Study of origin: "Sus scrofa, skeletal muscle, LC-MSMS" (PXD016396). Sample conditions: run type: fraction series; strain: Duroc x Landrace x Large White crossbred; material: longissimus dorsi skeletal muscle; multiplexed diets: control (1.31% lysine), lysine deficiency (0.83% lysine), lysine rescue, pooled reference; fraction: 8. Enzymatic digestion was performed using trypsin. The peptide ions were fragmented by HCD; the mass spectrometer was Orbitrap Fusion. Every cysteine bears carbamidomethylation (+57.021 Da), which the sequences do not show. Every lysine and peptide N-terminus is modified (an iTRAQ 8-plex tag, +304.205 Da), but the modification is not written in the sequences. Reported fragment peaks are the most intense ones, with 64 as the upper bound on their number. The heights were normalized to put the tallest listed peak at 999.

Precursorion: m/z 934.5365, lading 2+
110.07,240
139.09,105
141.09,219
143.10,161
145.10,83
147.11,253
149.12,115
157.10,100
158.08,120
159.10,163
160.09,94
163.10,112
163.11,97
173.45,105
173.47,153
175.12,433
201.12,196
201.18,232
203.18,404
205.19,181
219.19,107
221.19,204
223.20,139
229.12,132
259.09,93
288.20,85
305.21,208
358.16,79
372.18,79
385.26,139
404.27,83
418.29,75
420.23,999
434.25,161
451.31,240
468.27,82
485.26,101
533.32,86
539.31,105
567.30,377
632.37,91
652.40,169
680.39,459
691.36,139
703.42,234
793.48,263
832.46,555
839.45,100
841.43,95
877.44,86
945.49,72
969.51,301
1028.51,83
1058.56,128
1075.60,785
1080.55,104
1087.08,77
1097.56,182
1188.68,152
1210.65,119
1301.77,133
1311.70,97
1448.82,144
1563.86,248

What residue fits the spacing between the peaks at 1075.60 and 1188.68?
Gap: 113.08 | Match: leucine or isoleucine (L/I) | Residue mass: 113.08

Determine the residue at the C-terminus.
R, arginine.

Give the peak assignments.
110.07 imm H; 175.12 y1; 288.20 y2; 385.26 y3; 420.23 b1; 539.31 a2; 567.30 b2; 652.40 a3; 680.39 b3; 793.48 b4; 1058.56 y9-NH3; 1075.60 y9; 1188.68 y10; 1301.77 y11; 1448.82 y12; 1563.86 b11-NH3

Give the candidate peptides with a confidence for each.
#1 DFLIPVQTQHPIR - 99%

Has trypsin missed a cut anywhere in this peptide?
It has none.